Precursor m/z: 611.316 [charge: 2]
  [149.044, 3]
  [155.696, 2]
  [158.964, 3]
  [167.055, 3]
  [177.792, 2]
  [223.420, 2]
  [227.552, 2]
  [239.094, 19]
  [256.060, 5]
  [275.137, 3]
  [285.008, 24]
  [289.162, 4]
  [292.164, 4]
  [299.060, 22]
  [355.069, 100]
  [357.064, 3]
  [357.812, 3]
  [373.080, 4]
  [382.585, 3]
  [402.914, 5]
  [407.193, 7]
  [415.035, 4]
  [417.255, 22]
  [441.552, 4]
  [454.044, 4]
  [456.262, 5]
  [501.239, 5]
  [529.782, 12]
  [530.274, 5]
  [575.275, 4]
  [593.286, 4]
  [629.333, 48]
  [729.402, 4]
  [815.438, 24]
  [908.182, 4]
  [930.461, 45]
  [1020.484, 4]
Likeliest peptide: YKDSVPDNRK, firm
Modifications: none
Elemental formula: C52H84N16O18
Calculated monoisotopic mass: 1220.6149 Da
Explained intensity: 41%
Backbone bonds with an ion: 5 of 9
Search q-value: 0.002
Measured neutral mass: 1220.617 Da
Ion assignments: {"275.137": "b2-NH3", "292.164": "b2", "407.193": "b3", "417.255": "y3", "529.782": "y9++", "575.275": "b5-H2O", "593.286": "b5", "629.333": "y5", "815.438": "y7", "930.461": "y8"}

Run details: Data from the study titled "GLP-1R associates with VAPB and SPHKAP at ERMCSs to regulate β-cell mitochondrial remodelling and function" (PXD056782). Sample origin: Rattus norvegicus. Protein cleavage by trypsin. Which instrument and fragmentation? Q Exactive and HCD.